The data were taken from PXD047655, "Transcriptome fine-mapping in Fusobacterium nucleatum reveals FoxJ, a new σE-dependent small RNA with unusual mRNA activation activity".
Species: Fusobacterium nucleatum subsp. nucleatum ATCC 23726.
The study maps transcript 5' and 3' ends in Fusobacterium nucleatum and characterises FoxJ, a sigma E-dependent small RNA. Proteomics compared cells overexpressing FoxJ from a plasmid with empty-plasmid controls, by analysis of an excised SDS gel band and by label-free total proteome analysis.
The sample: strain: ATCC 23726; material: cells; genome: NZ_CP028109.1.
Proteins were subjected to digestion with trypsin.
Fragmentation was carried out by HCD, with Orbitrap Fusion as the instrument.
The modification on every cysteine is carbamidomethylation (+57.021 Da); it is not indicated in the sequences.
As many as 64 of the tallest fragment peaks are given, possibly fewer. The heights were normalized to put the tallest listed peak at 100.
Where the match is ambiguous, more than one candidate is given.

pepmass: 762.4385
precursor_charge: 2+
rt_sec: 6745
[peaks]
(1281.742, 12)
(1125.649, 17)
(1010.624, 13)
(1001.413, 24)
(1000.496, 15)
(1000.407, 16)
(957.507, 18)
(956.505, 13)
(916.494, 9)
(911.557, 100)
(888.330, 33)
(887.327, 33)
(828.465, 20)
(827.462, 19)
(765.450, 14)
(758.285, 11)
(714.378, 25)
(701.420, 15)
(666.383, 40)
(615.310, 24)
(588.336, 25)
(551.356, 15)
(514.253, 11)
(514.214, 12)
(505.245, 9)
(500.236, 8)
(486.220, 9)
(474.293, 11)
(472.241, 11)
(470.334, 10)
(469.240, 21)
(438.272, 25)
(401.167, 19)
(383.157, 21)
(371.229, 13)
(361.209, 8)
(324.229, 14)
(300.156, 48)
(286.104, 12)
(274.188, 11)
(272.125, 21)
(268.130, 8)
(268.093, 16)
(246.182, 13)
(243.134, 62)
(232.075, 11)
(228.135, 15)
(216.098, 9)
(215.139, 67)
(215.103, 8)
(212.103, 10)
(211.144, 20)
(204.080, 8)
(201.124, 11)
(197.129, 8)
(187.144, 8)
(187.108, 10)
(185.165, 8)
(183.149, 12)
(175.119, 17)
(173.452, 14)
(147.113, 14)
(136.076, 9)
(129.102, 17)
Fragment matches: 147.113: y1; 246.182: y2; 361.209: y3; 474.293: y4; 588.336: y5; 701.420: y6; 911.557: y8; 1010.624: y9; 1125.649: y10; 1281.742: y12; 243.134: b2; 300.156: b3; 514.253: b5; 129.102: y1-H2O; 215.139: a2; 272.125: internal GVD; 324.229: internal PLL; 401.167: internal EGVD; 438.272: internal PLLN; 551.356: internal PLLNL; 666.383: internal PLLNLD
Best match: IEGVDVPLLNLDVK 0.99
Mods: none; Monoisotopic mass: 1522.8607 Da; Precursor mass error: +1.2 ppm; Explained intensity: 48%; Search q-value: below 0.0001; From protein: Septum site-determining protein MinD (minD, D5RC51); Position in protein: 238-251; Organism: Fusobacterium nucleatum; Residues whose order the peaks leave open: I1-E2, P7-L8